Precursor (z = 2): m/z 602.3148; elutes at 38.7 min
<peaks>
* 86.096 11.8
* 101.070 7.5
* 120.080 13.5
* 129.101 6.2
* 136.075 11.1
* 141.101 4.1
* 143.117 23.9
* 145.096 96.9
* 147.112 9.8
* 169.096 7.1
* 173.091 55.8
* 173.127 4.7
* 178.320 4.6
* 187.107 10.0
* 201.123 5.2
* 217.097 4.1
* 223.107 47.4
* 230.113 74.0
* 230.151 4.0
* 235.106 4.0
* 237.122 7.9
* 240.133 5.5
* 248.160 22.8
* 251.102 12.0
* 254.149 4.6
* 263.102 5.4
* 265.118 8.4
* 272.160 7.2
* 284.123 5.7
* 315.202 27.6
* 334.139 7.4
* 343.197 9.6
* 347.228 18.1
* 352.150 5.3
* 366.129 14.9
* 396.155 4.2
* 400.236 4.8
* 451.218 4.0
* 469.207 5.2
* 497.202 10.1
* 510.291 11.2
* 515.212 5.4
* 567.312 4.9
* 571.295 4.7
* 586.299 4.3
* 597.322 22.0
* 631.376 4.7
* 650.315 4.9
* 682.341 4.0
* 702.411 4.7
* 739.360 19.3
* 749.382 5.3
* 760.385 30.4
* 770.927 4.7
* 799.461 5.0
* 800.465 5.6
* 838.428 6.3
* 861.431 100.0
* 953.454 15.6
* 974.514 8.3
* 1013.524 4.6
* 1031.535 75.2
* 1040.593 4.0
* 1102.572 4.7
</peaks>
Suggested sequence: TAGITYSYVTK
How sure: 99%
Elemental formula: C55H86N12O18
Cleavages seen: 10 of 10
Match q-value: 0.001
Specificity: one end was not made by the enzyme
Stretches of unproven order: none
Identified fragments: y1 at 147.11, y2 at 248.16, y3 at 347.23, y4 at 510.29, y5 at 597.32, y6 at 760.39, y7 at 861.43, y8 at 974.51, y9 at 1031.54, y10 at 1102.57, b2 at 173.09, b3 at 230.11, b4 at 343.20, y1-H2O at 129.10, y2-H2O at 230.15, y9-H2O at 1013.52, a2 at 145.10, a4 at 315.20, internal VT-CO at 173.13, internal VT at 201.12, internal YS-CO at 223.11, internal TY-CO at 237.12, internal YS at 251.10, internal GIT-H2O at 254.15, internal TY at 265.12, internal GIT at 272.16, internal TYS-H2O at 334.14, internal TYS at 352.15, internal SYVT at 451.22, internal TYSY at 515.21, immonium L/I at 86.10, immonium Y at 136.08

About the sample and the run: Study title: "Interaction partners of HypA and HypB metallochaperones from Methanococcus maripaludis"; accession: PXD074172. Sample: Methanococcus maripaludis. The sample: material: Strep-Tactin affinity-purified protein complexes. Proteins were proteolysed with trypsin. The spectra were recorded on Orbitrap Fusion Lumos.